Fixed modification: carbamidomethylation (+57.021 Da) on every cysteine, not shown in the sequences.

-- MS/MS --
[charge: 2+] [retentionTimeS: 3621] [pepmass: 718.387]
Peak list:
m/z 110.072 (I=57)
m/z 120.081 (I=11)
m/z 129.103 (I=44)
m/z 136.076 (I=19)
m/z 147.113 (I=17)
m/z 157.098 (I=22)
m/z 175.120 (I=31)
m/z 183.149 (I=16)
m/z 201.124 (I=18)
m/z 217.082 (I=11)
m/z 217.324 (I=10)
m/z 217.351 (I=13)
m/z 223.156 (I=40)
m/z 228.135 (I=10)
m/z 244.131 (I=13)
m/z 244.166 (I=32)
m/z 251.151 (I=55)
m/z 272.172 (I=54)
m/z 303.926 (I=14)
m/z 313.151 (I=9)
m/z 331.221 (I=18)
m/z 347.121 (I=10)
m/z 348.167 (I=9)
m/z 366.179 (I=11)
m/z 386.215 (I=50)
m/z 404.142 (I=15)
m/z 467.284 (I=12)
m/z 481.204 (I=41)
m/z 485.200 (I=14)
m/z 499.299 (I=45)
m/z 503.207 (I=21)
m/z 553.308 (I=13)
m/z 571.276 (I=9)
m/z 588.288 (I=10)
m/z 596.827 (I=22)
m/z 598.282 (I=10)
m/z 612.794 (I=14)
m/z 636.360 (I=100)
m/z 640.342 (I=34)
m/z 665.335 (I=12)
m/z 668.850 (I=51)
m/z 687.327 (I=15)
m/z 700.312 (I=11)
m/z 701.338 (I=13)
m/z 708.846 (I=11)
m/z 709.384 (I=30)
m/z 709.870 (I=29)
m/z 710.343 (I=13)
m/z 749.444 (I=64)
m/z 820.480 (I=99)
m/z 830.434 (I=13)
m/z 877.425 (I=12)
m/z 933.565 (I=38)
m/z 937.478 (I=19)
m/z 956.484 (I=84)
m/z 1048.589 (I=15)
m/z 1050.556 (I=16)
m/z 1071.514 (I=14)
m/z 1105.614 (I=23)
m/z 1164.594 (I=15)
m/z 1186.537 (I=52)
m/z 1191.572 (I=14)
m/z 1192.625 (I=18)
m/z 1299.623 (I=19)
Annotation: 175.120: y(1) +R, 272.172: y(2) +P, 386.215: y(3) +N, 499.299: y(4) +L, 636.360: y(5) +H, 749.444: y(6) +L, 820.480: y(7) +A, 933.565: y(8) +I, 467.284: y(8)(2+), 1048.589: y(9) +D, 1105.614: y(10) +G, 553.308: y(10)(2+), 596.827: y(11)(2+) +S, 640.342: y(12)(2+) +S, 668.850: y(13)(2+) +G, 157.098: b(2) +VG, 244.131: b(3) +S, 503.207: b(6) +SGD, 687.327: b(8) +IA, 937.478: b(10) +LH, 1050.556: b(11) +L, 1164.594: b(12) +N, 313.151: b(4)-H2O, 485.200: b(6)-H2O, 598.282: b(7)-H2O, 129.103: a(2), 709.384: prec-H2O(2+), 709.870: prec-NH3(2+), 223.156: int(LH-CO), 228.135: int(LN), 251.151: int(LH), 347.121: int(SSGD), 110.072: imm(H)
Top hit: VGSSGDIALHLNPR
Reliability: 0.99
Competing matches: none
Modifications: none
Elemental formula: C61H102N20O20
Monoisotopic mass: 1434.7579 Da
Matched intensity: 65%
Source protein: Galectin-4 (Lgals4, Q8K419)
Location: 231-244
Observed mass: 1434.759 Da
Stretches of unproven order: none

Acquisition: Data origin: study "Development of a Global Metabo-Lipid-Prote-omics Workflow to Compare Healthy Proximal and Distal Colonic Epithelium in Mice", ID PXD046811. Origin (species): Mus musculus. Recorded for this sample: genotype: wild type; health: healthy. Peptides were generated by digestion with trypsin. Instrument = Q Exactive HF-X; fragmentation = HCD.